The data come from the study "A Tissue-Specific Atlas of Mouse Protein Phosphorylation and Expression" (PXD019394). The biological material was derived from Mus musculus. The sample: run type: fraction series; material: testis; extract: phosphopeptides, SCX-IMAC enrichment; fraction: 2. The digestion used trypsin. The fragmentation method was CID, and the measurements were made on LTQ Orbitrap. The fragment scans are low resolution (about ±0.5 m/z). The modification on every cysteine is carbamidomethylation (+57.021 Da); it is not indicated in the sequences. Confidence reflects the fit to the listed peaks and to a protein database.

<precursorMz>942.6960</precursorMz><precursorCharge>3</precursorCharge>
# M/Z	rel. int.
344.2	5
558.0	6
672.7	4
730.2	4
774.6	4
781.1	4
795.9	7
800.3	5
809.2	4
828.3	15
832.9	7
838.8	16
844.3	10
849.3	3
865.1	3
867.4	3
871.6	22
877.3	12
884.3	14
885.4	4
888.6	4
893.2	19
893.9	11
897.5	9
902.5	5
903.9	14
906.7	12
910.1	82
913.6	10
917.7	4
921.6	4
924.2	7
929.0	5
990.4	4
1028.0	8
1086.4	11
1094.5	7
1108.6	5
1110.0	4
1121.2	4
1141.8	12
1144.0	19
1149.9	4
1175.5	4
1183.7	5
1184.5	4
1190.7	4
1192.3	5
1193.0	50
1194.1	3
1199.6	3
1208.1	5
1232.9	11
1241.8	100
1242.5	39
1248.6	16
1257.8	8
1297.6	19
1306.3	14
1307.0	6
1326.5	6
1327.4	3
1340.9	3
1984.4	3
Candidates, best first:
1) TLEPVDTEEDS[Phospho]DAS[Phospho]DEDS[Phospho]LHLLR | 0.85
2) anything else | 0.15
Modifications: phosphorylation on S11, phosphorylation on S14 and phosphorylation on S18
Molecular formula: C106H171N28O56P3
Calculated mass: 2825.0607 Da
Backbone bonds with an ion: 7 of 22
Protein match: Periodic tryptophan protein 2 homolog (Pwp2, Q8BU03)
Protein positions: 885-907
Taxon: Mus musculus
Precursor neutral mass: 2825.066 Da
Residues whose order the peaks leave open: T1-L2, P4-V5, T7-E9, S11-A13, S14-R23
Explained peaks: b3 at 344.2, y10^2 at 672.7, y20^3 at 828.3, y21-H3PO4^3 at 838.8, y13^2 at 849.3, b8-H2O at 867.4, y21^3 at 871.6, y14^2 at 906.7, p-H3PO4^3 at 910.1, y17^2 at 1086.4, y18^2 at 1144.0, y20-H3PO4^2 or y19^2 at 1193.0, y20-H2O^2 at 1232.9, y20^2 at 1241.8, y21-H3PO4^2 at 1257.8, y21-H2O^2 at 1297.6, y21^2 at 1306.3